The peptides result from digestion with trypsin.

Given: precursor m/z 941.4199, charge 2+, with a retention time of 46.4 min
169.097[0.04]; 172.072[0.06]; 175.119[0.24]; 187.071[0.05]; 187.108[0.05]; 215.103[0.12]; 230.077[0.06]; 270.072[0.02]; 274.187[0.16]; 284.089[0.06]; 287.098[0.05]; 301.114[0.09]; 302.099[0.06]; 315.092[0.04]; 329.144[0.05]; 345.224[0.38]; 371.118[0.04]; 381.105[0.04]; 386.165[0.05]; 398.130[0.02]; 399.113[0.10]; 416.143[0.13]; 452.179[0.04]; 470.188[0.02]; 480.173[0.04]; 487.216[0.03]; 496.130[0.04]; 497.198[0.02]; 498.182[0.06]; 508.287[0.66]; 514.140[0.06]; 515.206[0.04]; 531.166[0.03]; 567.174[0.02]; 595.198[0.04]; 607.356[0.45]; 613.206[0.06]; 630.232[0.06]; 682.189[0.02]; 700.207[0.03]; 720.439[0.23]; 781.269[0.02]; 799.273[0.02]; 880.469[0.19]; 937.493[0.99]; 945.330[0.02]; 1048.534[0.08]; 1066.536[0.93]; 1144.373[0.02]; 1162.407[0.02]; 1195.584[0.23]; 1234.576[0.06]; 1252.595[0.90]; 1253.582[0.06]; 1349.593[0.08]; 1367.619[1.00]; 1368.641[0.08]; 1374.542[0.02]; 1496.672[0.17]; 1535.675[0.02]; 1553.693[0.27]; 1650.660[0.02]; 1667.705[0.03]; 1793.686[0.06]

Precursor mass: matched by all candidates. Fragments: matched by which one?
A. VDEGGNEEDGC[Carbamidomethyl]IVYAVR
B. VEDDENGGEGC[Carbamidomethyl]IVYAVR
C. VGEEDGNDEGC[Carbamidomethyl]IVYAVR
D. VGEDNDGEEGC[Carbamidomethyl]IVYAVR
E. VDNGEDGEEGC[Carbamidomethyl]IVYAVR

It's E: VDNGEDGEEGC[Carbamidomethyl]IVYAVR. Number of matched b and y ions: 13 for A, 12 for B, 12 for C, 17 for D and 23 for E.

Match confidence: very strong, 99%
Marked peaks:
ion	m/z
y1	175.119
y2	274.187
y3	345.224
y4	508.287
y5	607.356
y6	720.439
y7	880.469
y8	937.493
y9	1066.536
y10	1195.584
y11	1252.595
y12	1367.619
y13	1496.672
y14	1553.693
y15	1667.705
b2	215.103
b3	329.144
b4	386.165
b5	515.206
b6	630.232
b9	945.330
b11	1162.407
b13	1374.542
y9-18	1048.534
y11-18	1234.576
y12-18	1349.593
y14-18	1535.675
b5-18	497.198
b5-17	498.182
b6-17	613.206
b8-17	799.273
b11-18	1144.373
a2	187.108
a5	487.216
internal NG	172.072
internal GE	187.071
internal DN	230.077
internal GED-18	284.089
internal DNG	287.098
internal NGE	301.114
internal GED	302.099
internal DNGE	416.143